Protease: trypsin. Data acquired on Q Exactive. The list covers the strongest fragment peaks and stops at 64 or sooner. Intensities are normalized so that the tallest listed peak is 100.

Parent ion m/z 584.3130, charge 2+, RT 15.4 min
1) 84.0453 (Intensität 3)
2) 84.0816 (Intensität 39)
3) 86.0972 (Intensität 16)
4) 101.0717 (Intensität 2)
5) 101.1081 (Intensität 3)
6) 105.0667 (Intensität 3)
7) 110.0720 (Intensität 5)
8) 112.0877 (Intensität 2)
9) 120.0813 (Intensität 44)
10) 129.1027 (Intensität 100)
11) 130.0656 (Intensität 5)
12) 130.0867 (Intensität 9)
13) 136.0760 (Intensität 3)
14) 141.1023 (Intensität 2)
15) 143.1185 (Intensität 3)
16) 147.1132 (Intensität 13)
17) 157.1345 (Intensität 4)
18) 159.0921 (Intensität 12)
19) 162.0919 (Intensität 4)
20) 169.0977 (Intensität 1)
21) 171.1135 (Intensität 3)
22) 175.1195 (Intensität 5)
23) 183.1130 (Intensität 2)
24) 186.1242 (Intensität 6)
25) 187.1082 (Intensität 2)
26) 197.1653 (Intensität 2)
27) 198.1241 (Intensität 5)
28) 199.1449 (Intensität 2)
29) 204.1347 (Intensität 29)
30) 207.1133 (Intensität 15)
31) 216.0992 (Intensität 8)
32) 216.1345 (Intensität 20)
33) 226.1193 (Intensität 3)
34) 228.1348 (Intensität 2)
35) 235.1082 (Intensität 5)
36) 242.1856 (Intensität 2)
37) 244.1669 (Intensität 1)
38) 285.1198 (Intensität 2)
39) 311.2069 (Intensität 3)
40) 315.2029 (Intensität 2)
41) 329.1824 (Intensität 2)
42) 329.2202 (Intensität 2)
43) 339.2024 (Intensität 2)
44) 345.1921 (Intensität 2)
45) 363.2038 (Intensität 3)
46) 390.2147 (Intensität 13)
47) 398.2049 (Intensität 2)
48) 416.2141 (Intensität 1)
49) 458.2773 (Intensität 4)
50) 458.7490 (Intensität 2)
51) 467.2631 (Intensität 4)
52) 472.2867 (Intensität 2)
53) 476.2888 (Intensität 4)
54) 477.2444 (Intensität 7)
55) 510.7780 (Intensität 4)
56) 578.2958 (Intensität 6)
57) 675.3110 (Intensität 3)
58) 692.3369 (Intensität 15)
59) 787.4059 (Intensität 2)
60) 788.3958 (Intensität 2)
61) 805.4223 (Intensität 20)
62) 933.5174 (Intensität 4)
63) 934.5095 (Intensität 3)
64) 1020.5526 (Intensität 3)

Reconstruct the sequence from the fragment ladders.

The neutral mass of the precursor (m/z 584.3130, 2+) is 1166.611 Da.

y-ion series, C-terminus onward, starting at 19.018 (water plus a proton):
y1 147.1132: +128.0954 = K
y2 204.1347: +57.0215 = G
y3 390.2147: +186.0800 = W
y4 477.2444: +87.0297 = S
y5 578.2958: +101.0514 = T
y6 692.3369: +114.0411 = N
y7 805.4223: +113.0854 = L/I
y8 933.5174: +128.0951 = K
y9 1020.5526: +87.0352 = S
What is left from the last y ion to MH+: 147.07 = F

b ladder, read from the N-terminal end, beginning with a proton (1.007):
b2 235.1082: +234.1009 = maybe A + Y, or F + S, or H + P; order not shown
b3 363.2038: +128.0956 = K
b4 476.2888: +113.0850 = L/I

The matching peptide is FSKLNTSWGK; 1166.608 Da is its calculated mass. These steps cannot tell L from I.

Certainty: near certain, 99%
Peak labels: imm. K-NH3 84.08; imm. L/I 86.10; imm. K 101.11; imm. F 120.08; y1-H2O 129.10; y1-NH3 130.09; y1 147.11; imm. W 159.09; y2-H2O 186.12; y2-NH3 187.11; internal SK-H2O 198.12; y2 204.13; a2 207.11; internal NT 216.10; internal SK 216.13; internal LN 228.13; b2 235.11; internal KL 242.19; internal SKL-H2O 311.21; internal LNT 329.18; internal SKL 329.22; b3-H2O 345.19; b3 363.20; y3 390.21; internal LNTS 416.21; b4-H2O 458.28; y8-NH3 2+ 458.75; y8 2+ 467.26; b4 476.29; y4 477.24; y9 2+ 510.78; y5 578.30; y6-NH3 675.31; y6 692.34; y7-H2O 787.41; y7-NH3 788.40; y7 805.42; y8 933.52; y9 1020.55